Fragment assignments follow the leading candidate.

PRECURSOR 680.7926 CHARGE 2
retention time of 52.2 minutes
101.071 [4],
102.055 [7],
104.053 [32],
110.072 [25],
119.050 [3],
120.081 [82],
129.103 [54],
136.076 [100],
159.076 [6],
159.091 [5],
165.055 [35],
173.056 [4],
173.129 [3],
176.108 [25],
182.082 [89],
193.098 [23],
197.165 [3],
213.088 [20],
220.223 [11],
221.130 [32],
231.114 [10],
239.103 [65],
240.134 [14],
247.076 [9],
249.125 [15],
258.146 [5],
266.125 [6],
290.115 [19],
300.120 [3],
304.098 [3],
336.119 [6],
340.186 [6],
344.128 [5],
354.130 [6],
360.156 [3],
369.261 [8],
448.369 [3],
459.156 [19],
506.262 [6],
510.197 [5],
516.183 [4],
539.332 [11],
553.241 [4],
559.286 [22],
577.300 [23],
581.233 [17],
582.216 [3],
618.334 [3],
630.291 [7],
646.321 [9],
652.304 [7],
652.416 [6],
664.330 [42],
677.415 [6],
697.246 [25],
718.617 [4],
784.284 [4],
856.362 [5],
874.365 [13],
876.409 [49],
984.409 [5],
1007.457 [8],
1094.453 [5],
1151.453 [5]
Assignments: 182.082 y1 | 239.103 y2 | 354.130 y3 | 697.246 y6 | 784.284 y7 | 249.125 b2 | 506.262 b4 | 577.300 b5 | 664.330 b6 | 876.409 b8 | 1007.457 b9 | 336.119 y3-H2O | 1094.453 y10-H2O | 231.114 b2-H2O | 360.156 b3-H2O | 559.286 b5-H2O | 646.321 b6-H2O | 221.130 a2 | 159.076 int(AS) | 173.056 int(DG) | 213.088 int(PD) | 240.134 int(EK-H2O) | 247.076 int(DM) | 258.146 int(EK) | 300.120 int(SPD) | 304.098 int(MDG) | 344.128 int(PDM) | 459.156 int(PDMD) | 102.055 imm. E | 104.053 imm. M | 120.081 imm. F | 136.076 imm. Y
Peptide call: FTEKASPDMDGY
Reliability: 99%
Chemical formula: C59H85N13O22S | Calculated mass: 1359.5653 Da | Mass error: +3.9 ppm | Intensity explained: 68% | Cleavages seen: 8 of 11 | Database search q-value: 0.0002 | Protein match: Protein KIBRA (WWC1, Q8IX03) | Protein positions: 871-882 | Protein's organism: Homo sapiens

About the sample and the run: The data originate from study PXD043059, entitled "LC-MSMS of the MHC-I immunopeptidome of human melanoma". The sample under study is from Homo sapiens. Recorded for this sample: extract: MHC class I immunoprecipitated peptides. Protease treatment was omitted before the peptides were measured. Note that the instrument was orbitrap.